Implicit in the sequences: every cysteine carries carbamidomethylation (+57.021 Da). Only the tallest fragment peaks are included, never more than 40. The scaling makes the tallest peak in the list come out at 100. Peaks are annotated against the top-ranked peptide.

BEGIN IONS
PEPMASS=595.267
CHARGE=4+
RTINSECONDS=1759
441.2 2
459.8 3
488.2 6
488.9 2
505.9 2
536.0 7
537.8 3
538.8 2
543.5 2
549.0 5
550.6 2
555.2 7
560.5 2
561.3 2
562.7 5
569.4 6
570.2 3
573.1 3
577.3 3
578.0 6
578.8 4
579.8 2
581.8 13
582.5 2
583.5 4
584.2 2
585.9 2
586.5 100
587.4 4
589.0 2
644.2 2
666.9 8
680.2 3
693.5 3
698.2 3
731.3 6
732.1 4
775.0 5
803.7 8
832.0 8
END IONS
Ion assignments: none made
Possible identities: {"EKAEEEGGSEEEVGDKSPQESK": "fairly high, 90%"}
PTMs: none
Chemical formula: C95H152N26O45
Calculated mass: 2377.0405 Da
Intensity explained: 0%
Bonds covered: 0 of 21
Protein match: Neurofilament medium polypeptide (Nefm, P12839)
Precursor neutral mass: 2377.039 Da

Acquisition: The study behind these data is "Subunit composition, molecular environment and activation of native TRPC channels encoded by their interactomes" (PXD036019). The study covers Mus musculus and Rattus norvegicus. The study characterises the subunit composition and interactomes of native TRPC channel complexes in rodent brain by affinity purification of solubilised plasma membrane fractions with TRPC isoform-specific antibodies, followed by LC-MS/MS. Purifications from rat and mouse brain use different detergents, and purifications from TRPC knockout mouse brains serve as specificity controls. Sample details: material: brain plasma membrane-enriched fraction; extract: solubilised in ComplexioLyte CL-91. The digesting enzyme was trypsin. MS2 fragmentation method: CID. The fragment scans are low resolution (about ±0.5 m/z).